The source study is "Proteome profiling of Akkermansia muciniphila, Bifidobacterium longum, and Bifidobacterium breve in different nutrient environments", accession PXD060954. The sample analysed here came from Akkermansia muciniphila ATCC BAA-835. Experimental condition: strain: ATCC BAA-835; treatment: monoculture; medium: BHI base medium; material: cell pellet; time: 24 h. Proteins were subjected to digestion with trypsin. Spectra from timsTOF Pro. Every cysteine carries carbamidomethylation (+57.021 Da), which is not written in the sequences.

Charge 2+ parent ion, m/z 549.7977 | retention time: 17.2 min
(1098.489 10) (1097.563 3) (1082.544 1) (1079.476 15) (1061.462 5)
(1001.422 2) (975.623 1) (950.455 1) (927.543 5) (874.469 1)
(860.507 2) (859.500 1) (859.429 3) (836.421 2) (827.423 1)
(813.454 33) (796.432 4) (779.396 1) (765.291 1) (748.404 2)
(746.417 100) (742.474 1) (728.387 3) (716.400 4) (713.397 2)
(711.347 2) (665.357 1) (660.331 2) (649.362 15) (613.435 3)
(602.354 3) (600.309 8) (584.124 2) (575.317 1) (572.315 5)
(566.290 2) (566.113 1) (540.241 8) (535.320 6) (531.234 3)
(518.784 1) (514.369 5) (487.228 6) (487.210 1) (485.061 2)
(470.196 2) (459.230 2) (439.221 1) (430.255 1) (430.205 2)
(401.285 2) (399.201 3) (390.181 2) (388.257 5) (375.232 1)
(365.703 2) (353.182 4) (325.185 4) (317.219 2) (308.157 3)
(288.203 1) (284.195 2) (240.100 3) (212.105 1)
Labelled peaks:
* 212.105 = a2
* 240.100 = b2
* 317.219 = y3
* 325.185 = y6^2+
* 353.182 = b3
* 388.257 = y4
* 430.205 = internal-PNFA
* 430.255 = y8^2+
* 487.228 = internal-PNFAG
* 535.320 = y5
* 600.309 = internal-PNFAGI
* 649.362 = y6
* 711.347 = b6
* 746.417 = y7
* 859.500 = y8
Proposed sequence: [-18.0106]-EQIPNFAGIK
Match probability: 75%
Other contenders: nothing close